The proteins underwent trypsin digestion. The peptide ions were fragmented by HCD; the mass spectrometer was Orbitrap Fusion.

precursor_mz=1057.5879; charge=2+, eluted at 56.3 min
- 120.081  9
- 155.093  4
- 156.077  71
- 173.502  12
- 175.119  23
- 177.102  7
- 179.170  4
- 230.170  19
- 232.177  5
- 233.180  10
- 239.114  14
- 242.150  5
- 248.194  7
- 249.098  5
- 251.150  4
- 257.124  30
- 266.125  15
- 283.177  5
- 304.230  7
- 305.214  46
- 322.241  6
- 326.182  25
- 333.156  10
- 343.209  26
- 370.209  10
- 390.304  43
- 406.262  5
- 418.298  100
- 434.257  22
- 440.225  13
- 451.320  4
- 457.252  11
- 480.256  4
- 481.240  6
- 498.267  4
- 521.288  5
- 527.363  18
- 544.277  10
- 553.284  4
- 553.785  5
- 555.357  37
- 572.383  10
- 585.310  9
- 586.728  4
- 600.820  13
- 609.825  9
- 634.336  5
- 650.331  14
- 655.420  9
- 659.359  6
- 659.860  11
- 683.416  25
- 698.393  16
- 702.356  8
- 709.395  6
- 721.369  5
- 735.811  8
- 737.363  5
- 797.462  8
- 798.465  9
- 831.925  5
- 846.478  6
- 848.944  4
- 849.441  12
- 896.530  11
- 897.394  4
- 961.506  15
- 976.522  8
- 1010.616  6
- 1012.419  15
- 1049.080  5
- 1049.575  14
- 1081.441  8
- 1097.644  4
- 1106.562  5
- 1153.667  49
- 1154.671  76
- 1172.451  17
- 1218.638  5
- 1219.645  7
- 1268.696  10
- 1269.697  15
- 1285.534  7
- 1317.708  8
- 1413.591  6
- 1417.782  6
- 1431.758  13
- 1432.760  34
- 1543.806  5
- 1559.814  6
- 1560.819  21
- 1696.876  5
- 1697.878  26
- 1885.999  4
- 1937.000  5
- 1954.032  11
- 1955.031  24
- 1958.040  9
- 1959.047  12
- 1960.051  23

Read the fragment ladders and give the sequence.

Precursor m/z = 1057.5879, charge = 2+, neutral mass = 2113.161 Da.

y series, reading in from the C-terminus, initial value water plus a proton (19.018):
y1 175.119: +156.101 = R
y3 343.209: +168.090 = possibly A + P
y4 457.252: +114.043 = N
y5 585.310: +128.058 = Q
y6 698.393: +113.083 = L/I
y7 797.462: +99.069 = V
y8 896.530: +99.068 = V
y? 1153.667: +257.137 = possibly R + T
y? 1268.696: +115.029 = D
y? 1431.758: +163.062 = Y
y? 1559.814: +128.056 = Q
y? 1696.876: +137.062 = H
Last y ion to whole peptide (MH+): 417.29 = L/I with the terminal +304.21

b series, read from the N-terminus, starting from a proton (1.007):
b1 418.298: +417.291 = L/I with the terminal +304.21
b2 555.357: +137.059 = H
b3 683.416: +128.059 = Q
b4 846.478: +163.062 = Y
b5 961.506: +115.028 = D
b? 1218.638: +257.132 = possibly A + W, or R + T
b? 1317.708: +99.070 = V

Together the steps give [TMTpro]-LHQYD{257.132}VVLQN{168.090}R, with each open stretch written as its mass. Any L could be I.

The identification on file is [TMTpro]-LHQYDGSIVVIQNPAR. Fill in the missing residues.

GSI weighs 257.138, for the gap of 257.132.
PA weighs 168.090, for the gap of 168.090.
Calculated mass 2113.160 Da; observed 2113.161 Da.

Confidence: 0.99
Fragment ions: 175.119 y1; 343.209 y3; 457.252 y4; 585.310 y5; 698.393 y6; 797.462 y7; 896.530 y8; 1153.667 y11; 1268.696 y12; 1431.758 y13; 1559.814 y14; 1696.876 y15; 848.944 y15 2+; 418.298 b1; 555.357 b2; 683.416 b3; 846.478 b4; 961.506 b5; 1218.638 b8; 609.825 b8 2+; 1317.708 b9; 659.359 b9 2+; 326.182 y3-NH3; 440.225 y4-NH3; 600.820 b8-H2O 2+; 390.304 a1; 527.363 a2; 655.420 a3; 1049.080 precursor-NH3 2+; 305.214 intact tag; 1269.697 y12 13C